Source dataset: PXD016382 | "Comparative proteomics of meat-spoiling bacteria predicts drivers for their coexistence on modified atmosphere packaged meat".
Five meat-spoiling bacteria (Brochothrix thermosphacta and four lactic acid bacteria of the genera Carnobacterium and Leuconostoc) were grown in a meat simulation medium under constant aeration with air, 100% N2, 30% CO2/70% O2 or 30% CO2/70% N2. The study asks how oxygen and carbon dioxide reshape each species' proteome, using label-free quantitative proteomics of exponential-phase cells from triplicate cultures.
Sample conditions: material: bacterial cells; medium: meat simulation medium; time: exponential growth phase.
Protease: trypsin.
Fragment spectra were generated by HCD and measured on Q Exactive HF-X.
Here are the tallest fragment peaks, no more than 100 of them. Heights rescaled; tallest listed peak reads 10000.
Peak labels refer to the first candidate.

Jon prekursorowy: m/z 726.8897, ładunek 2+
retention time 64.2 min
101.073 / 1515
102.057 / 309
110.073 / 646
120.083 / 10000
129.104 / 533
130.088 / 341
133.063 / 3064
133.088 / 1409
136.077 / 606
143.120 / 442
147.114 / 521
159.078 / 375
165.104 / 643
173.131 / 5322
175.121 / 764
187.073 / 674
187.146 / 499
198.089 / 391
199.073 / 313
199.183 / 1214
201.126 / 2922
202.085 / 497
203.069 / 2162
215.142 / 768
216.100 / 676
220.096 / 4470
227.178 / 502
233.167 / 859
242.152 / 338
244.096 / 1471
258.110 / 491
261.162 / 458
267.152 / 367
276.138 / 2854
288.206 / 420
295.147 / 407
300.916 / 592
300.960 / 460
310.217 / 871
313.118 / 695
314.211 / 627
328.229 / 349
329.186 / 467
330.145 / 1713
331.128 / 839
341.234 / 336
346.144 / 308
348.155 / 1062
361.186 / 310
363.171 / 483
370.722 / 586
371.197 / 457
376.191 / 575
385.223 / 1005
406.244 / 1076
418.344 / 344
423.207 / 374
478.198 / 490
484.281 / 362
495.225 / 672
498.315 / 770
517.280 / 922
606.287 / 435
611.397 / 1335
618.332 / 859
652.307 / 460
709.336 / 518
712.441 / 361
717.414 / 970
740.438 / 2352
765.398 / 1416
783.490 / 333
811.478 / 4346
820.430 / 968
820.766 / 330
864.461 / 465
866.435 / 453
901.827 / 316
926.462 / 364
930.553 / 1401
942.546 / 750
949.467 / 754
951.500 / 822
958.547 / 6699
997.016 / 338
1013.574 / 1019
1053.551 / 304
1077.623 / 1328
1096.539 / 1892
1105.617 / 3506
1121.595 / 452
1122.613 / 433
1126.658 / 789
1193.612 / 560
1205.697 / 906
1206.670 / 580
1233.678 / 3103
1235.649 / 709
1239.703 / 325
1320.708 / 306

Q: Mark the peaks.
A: 101.073 -> imm(Q) | 102.057 -> imm(E) | 120.083 -> imm(F) | 133.063 -> y1 | 198.089 -> int(QS-H2O) | 199.183 -> int(II-CO) | 202.085 -> y2-H2O | 203.069 -> y2-NH3 | 216.100 -> int(QS) | 220.096 -> y2 | 227.178 -> int(II) | 267.152 -> int(FF-CO) | 276.138 -> int(FQ) | 295.147 -> int(FF) | 330.145 -> y3-H2O | 331.128 -> y3-NH3 | 348.155 -> y3 | 363.171 -> int(FQS) | 370.722 -> b6²⁺ | 385.223 -> b3 | 406.244 -> b7²⁺ | 423.207 -> int(FFQ) | 478.198 -> y4-NH3 | 495.225 -> y4 | 611.397 -> b5 | 712.441 -> a6 | 740.438 -> b6 | 811.478 -> b7 | 930.553 -> a8 | 958.547 -> b8 | 1077.623 -> a9 | 1105.617 -> b9 | 1233.678 -> b10 | 1320.708 -> b11

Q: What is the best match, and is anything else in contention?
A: RLDIIEAFFQSN [99%]

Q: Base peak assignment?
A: The ion observed at m/z 120.083 is imm(F). It represents the immonium ion of phenylalanine.

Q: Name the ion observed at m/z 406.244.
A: m/z 406.244 corresponds to b7²⁺, i.e. the first 7 residues (RLDIIEA), charge 2+.